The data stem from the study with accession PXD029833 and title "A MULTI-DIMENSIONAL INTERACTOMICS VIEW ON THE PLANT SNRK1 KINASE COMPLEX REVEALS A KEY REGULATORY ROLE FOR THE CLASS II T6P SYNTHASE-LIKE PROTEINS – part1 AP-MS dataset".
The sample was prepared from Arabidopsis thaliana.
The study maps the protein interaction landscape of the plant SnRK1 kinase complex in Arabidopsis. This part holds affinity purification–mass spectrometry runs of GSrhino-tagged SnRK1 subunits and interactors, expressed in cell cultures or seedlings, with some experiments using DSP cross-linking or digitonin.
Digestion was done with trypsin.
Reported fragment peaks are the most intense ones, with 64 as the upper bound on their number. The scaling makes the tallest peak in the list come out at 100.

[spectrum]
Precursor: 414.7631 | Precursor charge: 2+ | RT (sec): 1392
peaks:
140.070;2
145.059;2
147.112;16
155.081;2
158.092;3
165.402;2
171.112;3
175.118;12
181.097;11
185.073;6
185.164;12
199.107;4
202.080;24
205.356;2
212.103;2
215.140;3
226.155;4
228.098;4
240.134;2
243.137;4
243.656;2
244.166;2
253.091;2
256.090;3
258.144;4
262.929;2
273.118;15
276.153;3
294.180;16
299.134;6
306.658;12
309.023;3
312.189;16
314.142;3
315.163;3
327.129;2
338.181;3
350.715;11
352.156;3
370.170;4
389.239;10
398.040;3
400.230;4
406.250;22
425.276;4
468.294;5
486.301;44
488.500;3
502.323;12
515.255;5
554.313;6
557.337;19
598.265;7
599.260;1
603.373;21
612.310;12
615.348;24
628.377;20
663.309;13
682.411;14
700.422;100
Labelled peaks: {"y1+": 147.112, "b2+": 226.155, "y2-H2O+": 258.144, "y2+": 276.153, "internal-PTL-H2O": 294.180, "internal-PTL": 312.189, "y6++": 350.715, "y3+": 389.239, "parent-NH3++": 406.250, "internal-PTLL": 425.276, "y4+": 502.323, "internal-PTLLE": 554.313, "y5+": 603.373, "b6+": 682.411, "y6+": 700.422}
Best hit: KPTLLEK [0.99]
Chemical formula: C38H69N9O11
Calculated mass: 827.5117 Da
Share of listed intensity explained: 45%
Backbone bonds with an ion: 6 of 6
Precursor neutral mass: 827.512 Da